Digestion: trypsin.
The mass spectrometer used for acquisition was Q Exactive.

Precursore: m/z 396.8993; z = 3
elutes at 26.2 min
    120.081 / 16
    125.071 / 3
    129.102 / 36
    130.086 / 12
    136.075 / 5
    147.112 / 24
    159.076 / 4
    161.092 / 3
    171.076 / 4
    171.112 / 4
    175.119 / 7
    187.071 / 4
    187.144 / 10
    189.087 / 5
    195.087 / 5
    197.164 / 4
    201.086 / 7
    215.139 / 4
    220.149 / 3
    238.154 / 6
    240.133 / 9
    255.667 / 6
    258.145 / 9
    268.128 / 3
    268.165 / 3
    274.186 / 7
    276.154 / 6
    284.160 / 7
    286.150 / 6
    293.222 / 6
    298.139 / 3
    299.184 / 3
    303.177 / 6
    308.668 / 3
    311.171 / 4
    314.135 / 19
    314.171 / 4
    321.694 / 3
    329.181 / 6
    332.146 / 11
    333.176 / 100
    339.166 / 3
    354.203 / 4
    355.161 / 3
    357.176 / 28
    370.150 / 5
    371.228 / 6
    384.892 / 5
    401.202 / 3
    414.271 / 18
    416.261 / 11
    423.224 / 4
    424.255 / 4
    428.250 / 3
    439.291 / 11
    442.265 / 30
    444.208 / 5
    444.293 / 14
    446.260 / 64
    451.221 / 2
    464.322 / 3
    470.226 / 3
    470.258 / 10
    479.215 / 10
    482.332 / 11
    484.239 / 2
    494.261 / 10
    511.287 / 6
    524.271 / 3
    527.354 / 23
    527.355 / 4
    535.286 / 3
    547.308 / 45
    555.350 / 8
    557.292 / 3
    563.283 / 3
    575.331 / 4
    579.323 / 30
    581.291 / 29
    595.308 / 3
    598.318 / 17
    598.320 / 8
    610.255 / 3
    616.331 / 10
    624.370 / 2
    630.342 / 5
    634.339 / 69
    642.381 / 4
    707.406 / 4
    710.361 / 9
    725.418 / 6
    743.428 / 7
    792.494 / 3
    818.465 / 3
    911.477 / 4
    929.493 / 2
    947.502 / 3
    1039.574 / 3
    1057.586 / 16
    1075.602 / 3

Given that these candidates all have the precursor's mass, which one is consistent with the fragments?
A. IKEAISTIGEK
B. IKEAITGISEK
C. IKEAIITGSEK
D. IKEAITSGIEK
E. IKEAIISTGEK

A, IKEAISTIGEK. b and y ions with a match: 15 for A, 9 for B, 9 for C, 11 for D and 10 for E.

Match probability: 99%
Fragment annotation: 129.102 = y1-H2O | 130.086 = y1-NH3 | 147.112 = y1 | 159.076 = int(GE-CO) | 161.092 = int(ST-CO) | 171.076 = int(ST-H2O) | 171.112 = int(IG) | 187.071 = int(GE) | 187.144 = int(TI-CO) | 189.087 = int(ST) | 201.086 = int(EA) | 215.139 = int(TI) | 258.145 = y2-H2O | 276.154 = y2 | 308.668 = y6-H2O++ | 311.171 = int(KEA-H2O) | 314.171 = int(EAI) | 321.694 = b6++ | 329.181 = int(KEA) | 333.176 = y3 | 354.203 = b3-NH3 | 371.228 = b3 | 401.202 = int(EAIS) | 414.271 = a4 | 424.255 = b4-H2O | 428.250 = y4-H2O | 442.265 = b4 | 446.260 = y4 | 527.354 = a5 | 547.308 = y5 | 555.350 = b5 | 616.331 = y6-H2O | 624.370 = b6-H2O | 634.339 = y6 | 642.381 = b6 | 725.418 = b7-H2O | 743.428 = b7 | 818.465 = y8 | 929.493 = y9-H2O | 947.502 = y9 | 1057.586 = y10-H2O | 1075.602 = y10